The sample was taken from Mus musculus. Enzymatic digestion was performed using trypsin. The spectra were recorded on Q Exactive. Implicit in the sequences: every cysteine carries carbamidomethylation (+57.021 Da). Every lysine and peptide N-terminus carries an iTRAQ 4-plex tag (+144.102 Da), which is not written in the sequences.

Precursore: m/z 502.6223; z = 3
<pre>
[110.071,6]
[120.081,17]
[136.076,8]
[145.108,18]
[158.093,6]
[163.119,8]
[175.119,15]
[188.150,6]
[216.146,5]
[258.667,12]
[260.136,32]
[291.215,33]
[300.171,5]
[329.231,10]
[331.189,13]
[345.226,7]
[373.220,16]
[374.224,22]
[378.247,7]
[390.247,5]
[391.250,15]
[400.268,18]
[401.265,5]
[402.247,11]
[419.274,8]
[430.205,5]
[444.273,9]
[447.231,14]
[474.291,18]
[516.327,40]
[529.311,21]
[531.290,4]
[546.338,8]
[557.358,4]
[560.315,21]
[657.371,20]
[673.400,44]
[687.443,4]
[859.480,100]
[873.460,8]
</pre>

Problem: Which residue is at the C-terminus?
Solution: K = lysine.

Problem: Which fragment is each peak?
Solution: 291.215 (y1), 419.274 (y2), 516.327 (y3), 258.667 (y3++), 216.146 (b1), 329.231 (b2), 400.268 (b3), 529.311 (b4), 657.371 (b5), 401.265 (y2-H2O), 402.247 (y2-NH3), 873.460 (b7-H2O), 188.150 (a1), 120.081 (imm(F)), 145.108 (whole tag)

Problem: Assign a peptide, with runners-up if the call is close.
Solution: AIAEQFSVPQK, near certain

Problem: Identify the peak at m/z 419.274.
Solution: For m/z 419.274, the assignment is y2: the last 2 residues (QK), charge 1+.

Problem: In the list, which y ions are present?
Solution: y1, y2 and y3.

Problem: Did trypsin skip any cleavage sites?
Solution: Zero.

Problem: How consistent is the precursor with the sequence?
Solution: A theoretical m/z of 502.6237 puts the error at -2.8 ppm.